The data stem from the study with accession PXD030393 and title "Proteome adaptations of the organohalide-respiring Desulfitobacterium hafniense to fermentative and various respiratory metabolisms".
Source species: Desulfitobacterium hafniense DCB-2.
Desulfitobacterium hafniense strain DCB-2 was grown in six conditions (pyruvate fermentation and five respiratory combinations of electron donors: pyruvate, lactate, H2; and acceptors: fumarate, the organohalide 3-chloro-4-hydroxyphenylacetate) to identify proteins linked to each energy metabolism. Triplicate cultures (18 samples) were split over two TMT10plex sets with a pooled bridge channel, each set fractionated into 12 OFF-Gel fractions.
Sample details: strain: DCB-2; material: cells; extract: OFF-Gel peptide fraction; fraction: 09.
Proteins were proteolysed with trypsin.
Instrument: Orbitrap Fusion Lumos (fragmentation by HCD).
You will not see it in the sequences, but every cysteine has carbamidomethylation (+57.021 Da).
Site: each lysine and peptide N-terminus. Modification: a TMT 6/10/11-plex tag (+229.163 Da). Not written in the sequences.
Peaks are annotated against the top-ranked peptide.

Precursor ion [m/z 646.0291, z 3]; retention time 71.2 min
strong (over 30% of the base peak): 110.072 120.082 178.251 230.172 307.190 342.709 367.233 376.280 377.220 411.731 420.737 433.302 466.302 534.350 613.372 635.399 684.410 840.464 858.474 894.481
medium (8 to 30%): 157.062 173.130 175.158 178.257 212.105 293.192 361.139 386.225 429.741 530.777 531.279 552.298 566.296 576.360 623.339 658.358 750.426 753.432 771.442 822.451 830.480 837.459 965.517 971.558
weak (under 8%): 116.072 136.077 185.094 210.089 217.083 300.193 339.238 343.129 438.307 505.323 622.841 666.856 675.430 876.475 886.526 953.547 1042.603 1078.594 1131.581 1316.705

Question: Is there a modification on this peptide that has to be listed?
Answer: Nope.

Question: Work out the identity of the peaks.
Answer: y1 (376.280) | y2 (433.302) | y3 (534.350) | y4 (635.399) | y5 (750.426) | y6 (837.459) | y7 (894.481) | y8 (965.517) | b1 (367.233) | b2 (466.302) | b3 (613.372) | b3++ (307.190) | b4 (684.410) | b4++ (342.709) | b5 (771.442) | b5++ (386.225) | b6 (858.474) | b6++ (429.741) | b7 (971.558) | b8 (1042.603) | y7-H2O (876.475) | b5-H2O (753.432) | b5-H2O++ (377.220) | b6-H2O (840.464) | b6-H2O++ (420.737) | b7-H2O (953.547) | a1 (339.238) | a2 (438.307) | a6 (830.480) | DT internal (217.083) | GSDT internal (361.139) | immonium H (110.072) | immonium F (120.082) | whole tag (230.172)

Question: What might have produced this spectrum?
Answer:
1. HVFASSLAGSDTTGK	99%